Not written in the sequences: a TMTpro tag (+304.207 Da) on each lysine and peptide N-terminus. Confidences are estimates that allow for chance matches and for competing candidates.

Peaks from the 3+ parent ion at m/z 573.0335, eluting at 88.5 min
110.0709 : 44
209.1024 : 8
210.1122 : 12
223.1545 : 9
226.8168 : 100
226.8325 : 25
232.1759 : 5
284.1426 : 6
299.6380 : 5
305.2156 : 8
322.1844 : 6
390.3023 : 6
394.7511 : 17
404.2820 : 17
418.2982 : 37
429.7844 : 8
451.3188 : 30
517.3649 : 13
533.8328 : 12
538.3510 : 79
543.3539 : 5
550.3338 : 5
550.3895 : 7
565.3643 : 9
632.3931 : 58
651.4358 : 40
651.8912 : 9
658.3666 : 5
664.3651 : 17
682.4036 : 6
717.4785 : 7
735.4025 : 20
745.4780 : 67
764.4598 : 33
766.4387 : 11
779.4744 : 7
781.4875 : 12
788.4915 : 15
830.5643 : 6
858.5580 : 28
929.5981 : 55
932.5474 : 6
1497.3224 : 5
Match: VLDLIAHISK - high, 99%
PTMs: only the fixed ones; Chemical formula: C67[13C]14H139N15[15N]4O20; Share of listed intensity explained: 59%; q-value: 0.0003; Residues whose order the peaks leave open: none
Labelled peaks: 110.0709: immonium H | 209.1024: int AH | 305.2156: intact tag | 322.1844: int IAH | 394.7511: y4++ | 404.2820: b1 | 451.3188: y1 | 517.3649: b2 | 533.8328: b7++ | 538.3510: y2 | 543.3539: y7++ | 632.3931: b3 | 651.4358: y3 | 717.4785: a4 | 745.4780: b4 | 788.4915: y4 | 830.5643: a5 | 858.5580: b5 | 929.5981: b6

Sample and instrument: Protease for the digest: trypsin. Spectra from Orbitrap Fusion Lumos.